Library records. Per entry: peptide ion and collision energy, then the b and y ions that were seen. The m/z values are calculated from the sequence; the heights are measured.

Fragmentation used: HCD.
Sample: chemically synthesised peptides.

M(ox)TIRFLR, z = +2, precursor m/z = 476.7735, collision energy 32
- peak 175.119 100.00 (y1+)
- peak 249.090 10.00 (b2+)
- peak 259.641 2.00 (b4++)
- peak 288.203 11.00 (y2+)
- peak 352.732 17.00 (y5++)
- peak 403.256 18.99 (y6++)
- peak 435.271 34.01 (y3+)
- peak 518.276 4.00 (b4+)
- peak 591.373 3.00 (y4+)
- peak 665.344 9.00 (b5+)
- peak 778.428 24.00 (b6+)

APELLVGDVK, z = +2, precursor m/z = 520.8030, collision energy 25
- peak 147.113 4.00 (y1+)
- peak 169.097 15.00 (b2+)
- peak 246.181 27.00 (y2+)
- peak 298.140 14.00 (b3+)
- peak 361.208 1.00 (y3+)
- peak 411.224 10.00 (b4+)
- peak 418.230 14.00 (y4+)
- peak 436.758 1.00 (y8++)
- peak 485.284 100.00 (y9++)
- peak 517.298 20.00 (y5+)
- peak 524.308 9.00 (b5+)
- peak 623.376 6.00 (b6+)
- peak 630.382 20.00 (y6+)
- peak 743.466 15.00 (y7+)
- peak 795.425 10.00 (b8+)
- peak 872.509 18.99 (y8+)
- peak 969.562 2.00 (y9+)

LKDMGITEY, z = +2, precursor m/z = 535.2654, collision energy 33
- peak 182.081 100.00 (y1+)
- peak 242.186 8.00 (b2+)
- peak 311.124 6.00 (y2+)
- peak 357.213 13.00 (b3+)
- peak 380.207 3.00 (b7++)
- peak 412.171 9.00 (y3+)
- peak 444.728 2.00 (b8++)
- peak 488.254 4.00 (b4+)
- peak 545.275 29.00 (b5+)
- peak 658.359 25.00 (b6+)
- peak 759.407 14.00 (b7+)
- peak 888.450 14.00 (b8+)
- peak 956.439 11.00 (y8+)